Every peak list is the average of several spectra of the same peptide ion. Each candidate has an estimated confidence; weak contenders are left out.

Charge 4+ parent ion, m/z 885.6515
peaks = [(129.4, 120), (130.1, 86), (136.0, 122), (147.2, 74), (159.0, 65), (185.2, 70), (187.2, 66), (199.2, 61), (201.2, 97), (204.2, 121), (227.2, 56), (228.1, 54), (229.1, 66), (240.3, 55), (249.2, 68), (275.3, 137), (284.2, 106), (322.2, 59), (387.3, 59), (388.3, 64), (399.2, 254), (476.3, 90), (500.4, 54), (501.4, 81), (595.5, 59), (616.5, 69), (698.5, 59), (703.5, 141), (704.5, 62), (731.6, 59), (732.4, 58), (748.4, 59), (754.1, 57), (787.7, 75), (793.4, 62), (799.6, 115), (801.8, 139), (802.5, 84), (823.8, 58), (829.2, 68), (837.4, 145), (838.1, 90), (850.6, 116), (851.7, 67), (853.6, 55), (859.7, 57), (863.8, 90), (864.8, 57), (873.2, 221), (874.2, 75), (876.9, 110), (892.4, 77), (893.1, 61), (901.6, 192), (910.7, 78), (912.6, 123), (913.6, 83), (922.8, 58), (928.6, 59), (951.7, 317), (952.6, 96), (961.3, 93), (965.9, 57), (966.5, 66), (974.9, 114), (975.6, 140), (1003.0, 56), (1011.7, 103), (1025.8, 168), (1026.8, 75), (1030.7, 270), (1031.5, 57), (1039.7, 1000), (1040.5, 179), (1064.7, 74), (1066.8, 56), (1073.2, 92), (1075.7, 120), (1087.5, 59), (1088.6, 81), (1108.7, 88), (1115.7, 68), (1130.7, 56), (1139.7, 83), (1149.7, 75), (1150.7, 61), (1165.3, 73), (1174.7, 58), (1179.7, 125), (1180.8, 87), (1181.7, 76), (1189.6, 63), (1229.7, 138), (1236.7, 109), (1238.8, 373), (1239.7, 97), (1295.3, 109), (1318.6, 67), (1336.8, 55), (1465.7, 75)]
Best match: EEGSNGDREMAAAFHAAGFEPWDITM(ox)SDLLAGK - 0.99
Mods: oxidation on M26
Molecular formula: C152H227N41O53S2
Theoretical neutral mass: 3538.5769 Da
Matched intensity: 47%
Backbone bonds with an ion: 20 of 32
Interpreted peaks: y(1) 147.2 | y(2)-NH3 187.2 | y(2) 204.2 | y(3) 275.3 | y(4) 388.3 | y(9)++ 476.3 | y(5) 501.4 | y(6) 616.5 | y(7) 703.5 | y(7) isotope 704.5 | b(15)++ 801.8 | b(16)++ 837.4 | y(8) 850.6 | y(8) isotope 851.7 | b(17)++ 873.2 | b(18)++ 901.6 | y(9) 951.7 | y(9) isotope 952.6 | b(19)++ 974.9 | b(20)-H2O++ 1030.7 | b(20)++ 1039.7 | y(10) 1064.7 | y(30)+++ 1075.7 | b(10)-H2O 1087.5 | y(11) 1179.7 | y(11) isotope 1180.8 | b(23)-H2O++ 1229.7 | b(23)++ 1238.8 | b(24)++ 1295.3 | b(13) 1318.6 | b(14) 1465.7

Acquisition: Derived from Zea mays. Fragmented using HCD. MS2 resolution: low (0.5 m/z tolerance).